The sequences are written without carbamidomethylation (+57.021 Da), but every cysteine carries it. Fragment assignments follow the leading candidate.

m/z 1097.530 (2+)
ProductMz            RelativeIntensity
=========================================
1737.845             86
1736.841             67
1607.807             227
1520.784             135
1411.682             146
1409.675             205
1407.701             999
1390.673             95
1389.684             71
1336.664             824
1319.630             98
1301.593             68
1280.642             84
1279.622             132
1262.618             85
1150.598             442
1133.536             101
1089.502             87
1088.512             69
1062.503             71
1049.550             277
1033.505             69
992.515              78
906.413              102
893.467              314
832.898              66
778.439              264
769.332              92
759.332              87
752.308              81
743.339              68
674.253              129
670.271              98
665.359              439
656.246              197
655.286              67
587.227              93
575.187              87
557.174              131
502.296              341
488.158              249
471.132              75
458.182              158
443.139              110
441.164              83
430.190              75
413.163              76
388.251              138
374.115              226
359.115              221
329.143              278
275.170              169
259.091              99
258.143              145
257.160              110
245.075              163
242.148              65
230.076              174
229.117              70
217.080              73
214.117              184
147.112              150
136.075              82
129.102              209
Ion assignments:
y1: 147.112
y2: 275.170
y3: 388.251
y4: 502.296
y5: 665.359
y6: 778.439
y7: 893.467
y9: 1049.550
y10: 1150.598
y11: 1279.622
y12: 1336.664
y13: 1407.701
y14: 1520.784
y15: 1607.807
y16: 1736.841
b2: 214.117
b3: 329.143
b4: 458.182
b5: 587.227
b6: 674.253
b13: 1301.593
y1-H2O: 129.102
y2-H2O: 257.160
y2-NH3: 258.143
y11-NH3: 1262.618
y12-NH3: 1319.630
y13-H2O: 1389.684
y13-NH3: 1390.673
b4-NH3: 441.164
b6-H2O: 656.246
b7-H2O: 769.332
a4: 430.190
precursor-H2O²⁺: 1088.512
int(ES): 217.080
int(DI): 229.117
int(ND): 230.076
int(LQ): 242.148
int(DE): 245.075
int(EE): 259.091
int(NDE): 359.115
int(DEE): 374.115
int(NDEE): 488.158
Y immonium: 136.075
y16 M+1: 1737.845
Putative IDs:
1) VNDEESIAGETGVDIYNLQK (0.99)
Mods: none | Explained intensity: 82% | Residues the ladder does not order: V1-N2, G12-V13

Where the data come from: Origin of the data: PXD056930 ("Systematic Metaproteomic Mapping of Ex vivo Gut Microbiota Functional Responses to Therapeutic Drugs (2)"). Experimental condition: organism: human gut metagenome; material: feces (ex vivo cultured gut microbiota). The proteins underwent trypsin digestion. Which instrument and fragmentation? Orbitrap Exploris 480 and HCD.